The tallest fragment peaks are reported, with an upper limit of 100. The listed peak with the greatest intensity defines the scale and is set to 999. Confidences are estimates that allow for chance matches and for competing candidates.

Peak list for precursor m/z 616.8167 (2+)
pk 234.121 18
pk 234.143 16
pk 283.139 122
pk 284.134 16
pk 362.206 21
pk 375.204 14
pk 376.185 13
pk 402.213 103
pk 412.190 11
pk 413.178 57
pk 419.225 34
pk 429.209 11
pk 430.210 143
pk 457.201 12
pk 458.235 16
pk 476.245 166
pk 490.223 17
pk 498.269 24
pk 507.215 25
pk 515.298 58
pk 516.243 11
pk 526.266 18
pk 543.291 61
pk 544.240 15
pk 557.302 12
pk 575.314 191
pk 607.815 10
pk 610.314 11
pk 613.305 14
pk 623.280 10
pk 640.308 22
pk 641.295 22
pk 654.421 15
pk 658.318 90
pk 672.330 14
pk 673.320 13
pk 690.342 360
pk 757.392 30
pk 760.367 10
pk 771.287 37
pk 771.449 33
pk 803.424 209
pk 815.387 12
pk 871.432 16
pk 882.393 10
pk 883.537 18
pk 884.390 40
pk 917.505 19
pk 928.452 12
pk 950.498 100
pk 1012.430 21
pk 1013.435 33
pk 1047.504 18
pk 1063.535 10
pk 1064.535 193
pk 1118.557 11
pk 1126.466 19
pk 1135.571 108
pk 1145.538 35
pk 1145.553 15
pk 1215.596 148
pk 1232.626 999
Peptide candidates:
  FRDRDDRPR (confidence 80%)
  none of these (confidence 20%)
Measured neutral mass: 1231.619 Da
Fragment ions:
* 543.29 = y4
* 658.32 = y5
* 575.31 = b4
* 690.34 = b5
* 526.27 = y4-NH3
* 640.31 = y5-H2O
* 641.30 = y5-NH3
* 557.30 = b4-H2O
* 672.33 = b5-H2O
* 607.82 = precursor-H2O^2
* 1232.63 = precursor

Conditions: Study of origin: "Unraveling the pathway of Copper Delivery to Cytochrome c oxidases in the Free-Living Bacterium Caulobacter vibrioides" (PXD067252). The biological source of the sample is Caulobacter vibrioides NA1000. Recorded for this sample: strain: NA1000; material: whole cells. Cleaved with trypsin. The peptides were measured on timsTOF Pro.